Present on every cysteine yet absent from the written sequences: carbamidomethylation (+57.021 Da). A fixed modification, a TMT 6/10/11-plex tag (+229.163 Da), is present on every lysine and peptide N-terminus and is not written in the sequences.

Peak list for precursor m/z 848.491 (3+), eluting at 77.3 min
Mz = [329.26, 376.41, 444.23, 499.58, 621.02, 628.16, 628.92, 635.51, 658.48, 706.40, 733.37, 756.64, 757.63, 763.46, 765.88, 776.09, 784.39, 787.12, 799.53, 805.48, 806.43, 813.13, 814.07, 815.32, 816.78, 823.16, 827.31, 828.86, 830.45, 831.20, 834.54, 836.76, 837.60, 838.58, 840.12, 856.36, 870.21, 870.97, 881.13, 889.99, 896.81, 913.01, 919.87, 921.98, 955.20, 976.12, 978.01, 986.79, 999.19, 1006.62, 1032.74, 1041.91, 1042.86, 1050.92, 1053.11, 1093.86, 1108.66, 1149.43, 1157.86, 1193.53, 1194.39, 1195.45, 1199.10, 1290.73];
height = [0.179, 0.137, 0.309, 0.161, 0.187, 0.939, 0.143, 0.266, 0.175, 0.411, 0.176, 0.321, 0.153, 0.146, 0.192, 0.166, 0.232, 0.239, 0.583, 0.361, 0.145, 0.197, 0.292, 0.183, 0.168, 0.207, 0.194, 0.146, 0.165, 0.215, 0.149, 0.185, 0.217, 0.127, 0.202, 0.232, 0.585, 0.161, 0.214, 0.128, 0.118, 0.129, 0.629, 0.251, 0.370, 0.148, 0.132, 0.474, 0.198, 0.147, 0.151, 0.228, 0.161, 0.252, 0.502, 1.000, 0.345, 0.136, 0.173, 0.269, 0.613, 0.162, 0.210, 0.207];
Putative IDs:
1) VDQPLKDQENLVASTAK (0.99)
Modifications: only the fixed ones
Calculated mass: 2542.4575 Da
Bonds covered: 9 of 16
Protein: Zinc finger and BTB domain-containing protein 11 (ZBTB11, O95625)
Order not shown by the fragments: P4-D7, Q8-E9, N10-L11, S14-A16
Peak annotations: 376.41 is y1+, 635.51 is y4+, 706.40 is y5+, 805.48 is y6+, 1032.74 is y8+, 986.79 is y14++, 1050.92 is y15++, 329.26 is b1+, 444.23 is b2+, 628.16 is b7++, 756.64 is b9++, 870.21 is b11++, 919.87 is b12++, 955.20 is b13++, 806.43 is y6+ isotope

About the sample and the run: The sample is from Homo sapiens. Conditions of this sample: fraction: 5. The protein sample was treated with trypsin for digestion. Spectra were recorded on Orbitrap Fusion Lumos using CID fragmentation. The fragment scans are low resolution (about ±0.5 m/z).